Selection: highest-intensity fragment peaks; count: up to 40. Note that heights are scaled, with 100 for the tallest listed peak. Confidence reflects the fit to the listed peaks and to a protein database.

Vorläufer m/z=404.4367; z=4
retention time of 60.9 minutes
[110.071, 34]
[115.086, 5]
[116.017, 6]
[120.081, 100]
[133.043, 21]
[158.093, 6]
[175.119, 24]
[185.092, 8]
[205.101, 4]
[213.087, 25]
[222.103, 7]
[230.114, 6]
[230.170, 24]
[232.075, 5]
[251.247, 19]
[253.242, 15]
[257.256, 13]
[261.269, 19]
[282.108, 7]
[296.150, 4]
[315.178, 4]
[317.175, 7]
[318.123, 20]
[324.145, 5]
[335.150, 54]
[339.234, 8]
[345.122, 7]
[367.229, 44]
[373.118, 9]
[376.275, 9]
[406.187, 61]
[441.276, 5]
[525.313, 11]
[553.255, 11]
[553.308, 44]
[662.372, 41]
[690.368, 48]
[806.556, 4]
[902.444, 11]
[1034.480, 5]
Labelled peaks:
- 175.12: y1+
- 335.15: y2+
- 406.19: y3+
- 553.26: y4+
- 367.23: b1+
- 553.31: b2+
- 690.37: b3+
- 902.44: b5+
- 158.09: y1-NH3+
- 318.12: y2-NH3+
- 339.23: a1+
- 525.31: a2+
- 662.37: a3+
- 185.09: internal-PD-CO
- 213.09: internal-PD
- 232.08: internal-AC[+57.0215]
- 296.15: internal-WH-CO
- 324.15: internal-WH
- 373.12: internal-PDC[+57.0215]
- 110.07: imm H
- 120.08: imm F
- 133.04: imm C(cam)
- 230.17: whole tag
Ranked matches:
- [+229.1629]-HWHPDC[+57.0215]FAC[+57.0215]R (very strong)
Mods: a TMT 6/10/11-plex tag on the N-terminus, carbamidomethylation on C6 and carbamidomethylation on C9
Molecular formula: C68[13C]4H100N21[15N]O17S2
Theoretical neutral mass: 1613.7183 Da
Precursor mass error: -0.4 ppm
Bond coverage: 8 of 9
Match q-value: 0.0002
Organism: Mytilus galloprovincialis
Neutral mass: 1613.718 Da

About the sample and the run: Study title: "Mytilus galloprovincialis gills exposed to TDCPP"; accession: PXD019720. This sample is of Mytilus galloprovincialis origin. The sample: run type: fraction series; material: gills; mixed conditions: control, solvent control (acetone) and TDCPP 10 µg/L at 7 and 28 days; extract: high pH reversed-phase peptide fraction; fraction: fraction 6. Digestion protease: trypsin. Mass spectrometer used: LTQ Orbitrap Elite.